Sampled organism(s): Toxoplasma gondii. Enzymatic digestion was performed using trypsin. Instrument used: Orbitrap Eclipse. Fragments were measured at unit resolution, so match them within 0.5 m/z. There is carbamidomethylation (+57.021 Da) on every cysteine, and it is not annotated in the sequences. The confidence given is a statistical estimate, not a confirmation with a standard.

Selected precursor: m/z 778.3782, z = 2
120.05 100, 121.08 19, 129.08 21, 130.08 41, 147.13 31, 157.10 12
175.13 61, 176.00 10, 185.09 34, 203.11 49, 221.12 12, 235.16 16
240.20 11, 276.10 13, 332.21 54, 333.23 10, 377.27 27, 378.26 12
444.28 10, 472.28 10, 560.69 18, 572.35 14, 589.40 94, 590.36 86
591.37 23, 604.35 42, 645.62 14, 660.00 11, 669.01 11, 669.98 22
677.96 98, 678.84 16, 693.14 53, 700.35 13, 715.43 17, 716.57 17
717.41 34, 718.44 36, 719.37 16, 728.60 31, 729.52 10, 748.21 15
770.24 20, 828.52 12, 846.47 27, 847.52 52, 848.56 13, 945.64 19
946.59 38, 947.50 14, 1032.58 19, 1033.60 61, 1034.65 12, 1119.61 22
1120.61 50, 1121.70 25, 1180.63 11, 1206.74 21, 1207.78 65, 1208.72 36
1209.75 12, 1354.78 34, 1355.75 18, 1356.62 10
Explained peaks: y1 +K (147.13), y2 +E (276.10), y3 +T (377.27), y5 +PD (589.40), y6 +K (717.41), y7 +E (846.47), y8 +V (945.64), y9 +S (1032.58), y10 +S (1119.61), y11 +S (1206.74), b2 +TT (203.11), y1-H2O (129.08), y1-NH3 (130.08), y5-NH3 (572.35), y6-NH3 (700.35), y7-H2O (828.52), b2-H2O (185.09), b3-H2O (332.21), a2 (175.13), imm. F (120.05)
Likeliest peptide: TTFSSSVEKPDTEK - 99%
Modified residues: none
Monoisotopic mass: 1554.7413 Da
Precursor mass error: +0.3 ppm
Explained intensity: 38%
Backbone bonds with an ion: 11 of 13
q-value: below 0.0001
Observed mass: 1554.742 Da
Residues whose order the peaks leave open: P10-D11